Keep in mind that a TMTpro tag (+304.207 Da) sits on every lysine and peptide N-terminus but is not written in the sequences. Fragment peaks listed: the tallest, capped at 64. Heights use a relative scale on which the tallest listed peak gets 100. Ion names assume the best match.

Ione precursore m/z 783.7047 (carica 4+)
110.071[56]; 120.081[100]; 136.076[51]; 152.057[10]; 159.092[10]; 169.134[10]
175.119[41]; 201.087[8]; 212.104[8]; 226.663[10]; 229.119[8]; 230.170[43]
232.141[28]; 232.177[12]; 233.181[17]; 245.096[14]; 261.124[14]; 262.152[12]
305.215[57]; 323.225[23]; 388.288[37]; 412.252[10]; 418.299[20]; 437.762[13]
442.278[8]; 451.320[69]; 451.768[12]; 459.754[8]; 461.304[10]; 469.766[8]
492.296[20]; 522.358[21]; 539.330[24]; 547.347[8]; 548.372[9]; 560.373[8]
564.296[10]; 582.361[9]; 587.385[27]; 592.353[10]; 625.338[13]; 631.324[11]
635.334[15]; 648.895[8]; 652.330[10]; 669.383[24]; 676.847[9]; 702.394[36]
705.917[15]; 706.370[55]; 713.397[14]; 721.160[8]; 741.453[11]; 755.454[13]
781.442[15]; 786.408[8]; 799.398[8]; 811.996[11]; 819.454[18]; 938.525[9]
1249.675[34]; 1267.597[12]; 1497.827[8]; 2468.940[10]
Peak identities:
- y1, 175.119
- y2, 262.152
- y4²⁺, 412.252
- y5, 938.525
- y5²⁺, 469.766
- y8, 1249.675
- y8²⁺, 625.338
- b3²⁺, 492.296
- b5²⁺, 592.353
- b6²⁺, 648.895
- b8²⁺, 705.917
- b9²⁺, 755.454
- b10²⁺, 811.996
- imm(F), 120.081
- intact tag, 305.215
Candidate peptides:
  MKDLSLGGVLLFPVDDKESR [firm]
Molecular formula: C122[13C]21H238N28[15N]6O40S; Theoretical neutral mass: 3130.7882 Da; Matched intensity: 29%; Backbone bonds with an ion: 11 of 19; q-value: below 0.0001; Source protein: Chromodomain-helicase-DNA-binding protein 1-like (CHD1L, Q86WJ1); Residues: 772-791; Species: Homo sapiens; Observed mass: 3130.790 Da; Stretches of unproven order: M1-D3, L4-S5, L11-F12, P13-D15, K17-E18

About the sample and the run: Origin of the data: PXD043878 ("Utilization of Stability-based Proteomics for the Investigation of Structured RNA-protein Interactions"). Sample source (organism): Homo sapiens. Conditions of this sample: strain: LNCaP; material: nuclear lysate. Digestion enzyme: trypsin. Spectra from Orbitrap Exploris 480, fragmentation method HCD.